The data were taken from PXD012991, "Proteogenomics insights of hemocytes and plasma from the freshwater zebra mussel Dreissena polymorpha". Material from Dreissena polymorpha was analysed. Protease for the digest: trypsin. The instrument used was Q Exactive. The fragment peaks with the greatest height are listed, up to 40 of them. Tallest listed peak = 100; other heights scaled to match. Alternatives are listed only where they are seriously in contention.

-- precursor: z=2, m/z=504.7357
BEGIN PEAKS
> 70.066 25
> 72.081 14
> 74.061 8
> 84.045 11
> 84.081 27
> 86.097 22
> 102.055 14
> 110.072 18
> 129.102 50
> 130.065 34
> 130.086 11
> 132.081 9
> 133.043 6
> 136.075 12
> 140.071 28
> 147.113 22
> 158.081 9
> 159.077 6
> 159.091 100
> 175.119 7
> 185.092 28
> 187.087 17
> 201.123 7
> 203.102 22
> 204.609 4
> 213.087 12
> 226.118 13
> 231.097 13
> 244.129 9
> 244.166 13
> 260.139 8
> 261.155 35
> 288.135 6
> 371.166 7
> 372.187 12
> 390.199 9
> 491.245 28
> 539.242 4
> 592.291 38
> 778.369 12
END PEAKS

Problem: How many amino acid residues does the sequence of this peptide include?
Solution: Number of residues: 8.

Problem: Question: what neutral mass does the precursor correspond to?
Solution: 1007.457 Da. Working: subtract the proton mass 1.00728 from the m/z, then multiply by 2.

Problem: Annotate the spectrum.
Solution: [(147.113, "y1"), (261.155, "y2"), (390.199, "y3"), (491.245, "y4"), (592.291, "y5"), (778.369, "y6"), (231.097, "b2"), (129.102, "y1-H2O"), (130.086, "y1-NH3"), (244.129, "y2-NH3"), (372.187, "y3-H2O"), (288.135, "y5-NH3++"), (213.087, "b2-H2O"), (102.055, "a1"), (203.102, "a2"), (74.061, "imm(T)"), (84.045, "imm(E-H2O)"), (84.081, "imm(K-NH3)"), (159.091, "imm(W)")]

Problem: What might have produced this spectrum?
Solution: ETWTTENK
Match probability: 99%

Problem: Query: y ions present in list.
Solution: y1, y2, y3, y4, y5 and y6.

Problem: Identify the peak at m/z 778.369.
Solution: For m/z 778.369, the assignment is y6: the last 6 residues (WTTENK), charge 1+.

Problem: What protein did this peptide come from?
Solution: Voltage-dependent anion-selective channel protein 2 (DPMN_181893, A0A9D4DEK2), residues 72 to 79.

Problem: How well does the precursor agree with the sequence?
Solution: From the calculated m/z, 504.7353, an error of +0.8 ppm follows.